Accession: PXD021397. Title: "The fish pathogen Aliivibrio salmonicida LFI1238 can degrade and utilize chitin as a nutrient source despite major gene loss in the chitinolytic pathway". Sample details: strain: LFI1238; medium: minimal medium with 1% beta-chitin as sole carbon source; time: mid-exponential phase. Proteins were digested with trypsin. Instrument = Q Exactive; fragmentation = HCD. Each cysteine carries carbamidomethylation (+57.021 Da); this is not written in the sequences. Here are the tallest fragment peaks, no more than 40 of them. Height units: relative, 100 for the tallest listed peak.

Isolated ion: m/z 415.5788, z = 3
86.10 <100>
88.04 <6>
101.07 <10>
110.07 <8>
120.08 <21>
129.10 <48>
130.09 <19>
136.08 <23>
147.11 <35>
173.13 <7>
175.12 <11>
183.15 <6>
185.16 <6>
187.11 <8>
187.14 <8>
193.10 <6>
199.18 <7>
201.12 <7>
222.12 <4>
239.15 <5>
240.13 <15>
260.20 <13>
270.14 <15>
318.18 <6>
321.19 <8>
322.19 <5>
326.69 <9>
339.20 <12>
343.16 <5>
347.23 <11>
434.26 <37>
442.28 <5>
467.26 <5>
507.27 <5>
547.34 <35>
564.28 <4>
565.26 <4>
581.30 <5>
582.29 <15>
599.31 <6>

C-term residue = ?
Lysine, symbol K.

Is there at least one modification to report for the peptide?
No, nothing to report.

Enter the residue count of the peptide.
It has 11 residues.

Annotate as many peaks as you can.
147.11 [y1 +K], 260.20 [y2 +L], 347.23 [y3 +S], 434.26 [y4 +S], 547.34 [y5 +L], 599.31 [b5], 129.10 [y1-H2O], 130.09 [y1-NH3], 239.15 [b2-H2O], 240.13 [b2-NH3], 120.08 [b2-H2O^2], 339.20 [b3-NH3], 467.26 [b4-NH3], 581.30 [b5-H2O], 582.29 [b5-NH3], 101.07 [a1], 173.13 [LS-CO internal], 201.12 [LS internal], 343.16 [VQD internal], 86.10 [Imm-L/I], 88.04 [Imm-D]

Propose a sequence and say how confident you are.
QKVQDVLSSLK - high, 99%

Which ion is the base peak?
The signal at m/z 86.10 corresponds to Imm-L/I, namely the immonium ion of leucine or isoleucine.

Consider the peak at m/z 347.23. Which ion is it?
m/z: 347.23 | Ion: y3 | Description: the last 3 residues (SLK), charge 1+

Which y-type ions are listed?
y1, y2, y3, y4 and y5.

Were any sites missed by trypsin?
Yes: after K2 (1 in all).